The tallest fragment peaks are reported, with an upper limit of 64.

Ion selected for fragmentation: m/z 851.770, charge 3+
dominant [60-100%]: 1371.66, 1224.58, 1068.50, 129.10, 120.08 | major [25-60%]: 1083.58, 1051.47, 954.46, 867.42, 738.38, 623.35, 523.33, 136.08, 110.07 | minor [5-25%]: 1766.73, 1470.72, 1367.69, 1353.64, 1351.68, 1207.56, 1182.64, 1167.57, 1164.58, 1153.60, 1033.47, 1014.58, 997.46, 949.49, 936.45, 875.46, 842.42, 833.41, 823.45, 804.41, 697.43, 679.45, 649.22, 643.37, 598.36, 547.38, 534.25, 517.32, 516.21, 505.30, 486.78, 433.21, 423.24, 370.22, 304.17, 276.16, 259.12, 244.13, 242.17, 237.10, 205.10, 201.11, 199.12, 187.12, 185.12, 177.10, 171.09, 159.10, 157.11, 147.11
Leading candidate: LKQIDVSNGQVFGVNSEDSIFTR
Confidence: 0.99
Modifications: none; Intensity explained: 57%; Cleavages seen: 13 of 22; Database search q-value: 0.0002
Fragment ions:
  1068.50 y9
  1224.58 y11
  1371.66 y12
  120.08 immonium F
  954.46 y8
  1083.58 b10
  623.35 y5
  738.38 y6
  867.42 y7
  1051.47 y9-NH3
  1167.57 y10
  1207.56 y11-NH3
  242.17 b4^2
  177.10 int(FG-CO)
  1182.64 b11
  697.43 b6
  1353.64 y12-H2O
  423.24 y3
  205.10 int(FG)
  304.17 int(VFG)
  1470.72 y13
  598.36 b5
  936.45 y8-H2O

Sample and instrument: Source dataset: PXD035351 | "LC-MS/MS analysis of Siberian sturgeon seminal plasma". Organism: Acipenser baerii. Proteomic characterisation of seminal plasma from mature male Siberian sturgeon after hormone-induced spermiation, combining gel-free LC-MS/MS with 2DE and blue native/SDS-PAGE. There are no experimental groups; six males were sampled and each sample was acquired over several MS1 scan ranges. Digested with trypsin. The mass spectrometer was Orbitrap Exploris 480.